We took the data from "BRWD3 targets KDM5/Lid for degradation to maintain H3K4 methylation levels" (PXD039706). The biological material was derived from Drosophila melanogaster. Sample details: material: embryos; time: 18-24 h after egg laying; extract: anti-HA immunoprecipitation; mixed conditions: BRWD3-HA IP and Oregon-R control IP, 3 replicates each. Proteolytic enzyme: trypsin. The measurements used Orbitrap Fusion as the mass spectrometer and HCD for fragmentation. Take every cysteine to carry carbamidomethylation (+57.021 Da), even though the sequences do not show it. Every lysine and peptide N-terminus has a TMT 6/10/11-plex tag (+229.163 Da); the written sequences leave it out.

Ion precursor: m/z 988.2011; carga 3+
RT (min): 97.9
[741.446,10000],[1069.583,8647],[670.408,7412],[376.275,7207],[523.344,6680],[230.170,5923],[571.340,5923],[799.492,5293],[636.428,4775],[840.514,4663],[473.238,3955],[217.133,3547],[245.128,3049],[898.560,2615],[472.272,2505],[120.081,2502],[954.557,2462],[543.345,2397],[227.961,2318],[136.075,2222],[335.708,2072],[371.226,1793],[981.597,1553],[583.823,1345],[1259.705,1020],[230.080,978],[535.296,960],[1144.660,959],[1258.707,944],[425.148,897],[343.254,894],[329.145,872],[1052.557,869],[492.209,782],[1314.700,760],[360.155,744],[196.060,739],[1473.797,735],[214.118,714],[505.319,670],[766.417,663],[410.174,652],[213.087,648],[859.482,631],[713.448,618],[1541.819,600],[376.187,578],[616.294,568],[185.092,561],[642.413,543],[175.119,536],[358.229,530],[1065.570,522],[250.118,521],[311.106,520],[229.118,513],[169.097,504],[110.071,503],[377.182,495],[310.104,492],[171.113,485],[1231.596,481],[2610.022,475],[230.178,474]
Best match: GANVVAVNDPFIDVNYM[Oxidation]VYLFK
ID confidence: 0.99
Calculated mass: 2961.5716 Da
Error: +3.3 ppm
Intensity explained: 85%
Bonds covered: 14 of 21
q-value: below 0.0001
Precursor neutral mass: 2961.581 Da
Interpreted peaks:
120.081  imm(F)
136.075  imm(Y)
171.113  internal VA
185.092  internal DP-CO
213.087  internal DP
214.118  internal NV
217.133  internal PF-CO
229.118  internal ID
230.170  tag ion
245.128  internal PF
311.106  internal YM[Oxidation]
329.145  internal VND
358.229  b2+
360.155  internal DPF
376.187  internal FID
376.275  y1+
377.182  internal VNY
410.174  internal YM[Oxidation]V
425.148  internal NYM[Oxidation]
472.272  b3+
473.238  internal DPFI
492.209  internal DVNY
523.344  y2+
543.345  a4+
571.340  b4+
636.428  y3+
642.413  a5+
670.408  b5+
713.448  a6+
741.446  b6+
799.492  y4+
840.514  b7+
898.560  y5+
954.557  b8+
981.597  y6-CH4SO+
1052.557  b9-NH3+
1069.583  b9+
1144.660  y7-CH4SO+
1258.707  y8-CH4SO+
1259.705  y8-CH4SO+ isotope
1541.819  b13+